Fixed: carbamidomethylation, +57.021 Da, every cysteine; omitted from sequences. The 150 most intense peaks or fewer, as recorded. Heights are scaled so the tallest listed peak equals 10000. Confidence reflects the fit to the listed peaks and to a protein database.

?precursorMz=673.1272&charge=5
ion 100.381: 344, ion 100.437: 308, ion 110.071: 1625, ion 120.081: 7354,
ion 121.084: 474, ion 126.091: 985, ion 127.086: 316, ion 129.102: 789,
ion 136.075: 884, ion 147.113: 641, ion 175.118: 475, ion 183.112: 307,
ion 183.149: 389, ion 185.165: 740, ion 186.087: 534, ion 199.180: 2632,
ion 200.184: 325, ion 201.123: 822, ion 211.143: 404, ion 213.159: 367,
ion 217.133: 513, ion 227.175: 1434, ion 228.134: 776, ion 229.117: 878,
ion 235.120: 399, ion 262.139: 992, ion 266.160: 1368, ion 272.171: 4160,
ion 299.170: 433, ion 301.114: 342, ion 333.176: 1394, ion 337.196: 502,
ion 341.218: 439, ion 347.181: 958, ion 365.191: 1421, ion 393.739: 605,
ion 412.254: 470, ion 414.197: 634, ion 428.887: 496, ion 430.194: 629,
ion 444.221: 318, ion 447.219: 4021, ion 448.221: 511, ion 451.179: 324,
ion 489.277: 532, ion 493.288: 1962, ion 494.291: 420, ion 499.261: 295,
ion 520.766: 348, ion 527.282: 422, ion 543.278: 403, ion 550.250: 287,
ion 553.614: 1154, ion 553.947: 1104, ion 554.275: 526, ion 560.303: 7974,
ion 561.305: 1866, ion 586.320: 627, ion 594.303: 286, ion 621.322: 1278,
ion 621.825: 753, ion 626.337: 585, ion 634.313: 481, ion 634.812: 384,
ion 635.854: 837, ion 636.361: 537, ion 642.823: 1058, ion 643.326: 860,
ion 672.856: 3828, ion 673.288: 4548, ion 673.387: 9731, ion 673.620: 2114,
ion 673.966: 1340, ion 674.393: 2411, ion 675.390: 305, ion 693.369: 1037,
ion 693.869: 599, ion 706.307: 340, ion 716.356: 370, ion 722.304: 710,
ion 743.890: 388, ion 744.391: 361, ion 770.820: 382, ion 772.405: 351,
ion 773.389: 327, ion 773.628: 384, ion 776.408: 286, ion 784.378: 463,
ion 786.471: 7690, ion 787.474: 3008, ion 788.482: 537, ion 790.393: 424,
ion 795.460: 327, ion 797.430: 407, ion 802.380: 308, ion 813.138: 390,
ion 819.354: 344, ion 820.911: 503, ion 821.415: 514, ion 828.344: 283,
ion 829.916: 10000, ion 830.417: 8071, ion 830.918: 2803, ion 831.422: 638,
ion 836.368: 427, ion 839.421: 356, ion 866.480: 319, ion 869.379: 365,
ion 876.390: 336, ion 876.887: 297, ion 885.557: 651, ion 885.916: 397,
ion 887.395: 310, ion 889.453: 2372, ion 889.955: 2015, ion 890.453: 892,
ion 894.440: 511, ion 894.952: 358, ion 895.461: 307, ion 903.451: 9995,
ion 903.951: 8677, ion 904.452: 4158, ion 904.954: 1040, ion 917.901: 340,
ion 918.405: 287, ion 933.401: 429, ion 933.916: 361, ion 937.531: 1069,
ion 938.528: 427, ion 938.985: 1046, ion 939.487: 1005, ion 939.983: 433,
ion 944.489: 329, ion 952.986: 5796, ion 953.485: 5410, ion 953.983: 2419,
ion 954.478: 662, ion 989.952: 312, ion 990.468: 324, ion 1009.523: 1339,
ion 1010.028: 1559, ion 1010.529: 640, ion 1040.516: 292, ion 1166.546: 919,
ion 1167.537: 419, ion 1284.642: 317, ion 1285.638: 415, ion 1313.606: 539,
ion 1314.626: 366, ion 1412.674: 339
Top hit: IDTGMFHVNDGTVHDEPIVPFGGEK(+43.01)HSGLGR - less likely
Marked peaks: 110.071 [immonium H], 120.081 [immonium F], 121.084 [immonium F isotope], 175.118 [y1], 201.123 [a2], 229.117 [b2], 428.887 [y12^3+], 489.277 [y5], 520.766 [y10^2+], 594.303 [y11^2+], 626.337 [y6], 634.313 [y12-17^2+], 634.812 [y12-17^2+ isotope], 642.823 [y12^2+], 643.326 [y12^2+ isotope], 797.430 [y7], 933.401 [b17^2+], 989.952 [b18^2+], 1040.516 [y10], 1284.642 [y12], 1285.638 [y12 isotope]

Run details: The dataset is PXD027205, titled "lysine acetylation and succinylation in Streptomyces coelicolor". The specimen is from Streptomyces coelicolor. The study maps lysine acetylation and succinylation in Streptomyces coelicolor and tests how deleting the sirtuin-type deacylases CobB1 and CobB2 changes them. Wild type was profiled for the acetylome, and wild type, ∆SccobB1 and ∆SccobB2 were quantified in three biological replicates after antibody enrichment of acetylated or succinylated peptides. Conditions of this sample: strain: M145; material: mycelium cells; medium: TSB with 50 mM glucose; time: log phase, 2 days. Cleaved with trypsin. Mass spectrometer: Q Exactive HF-X. Fragmentation method: HCD.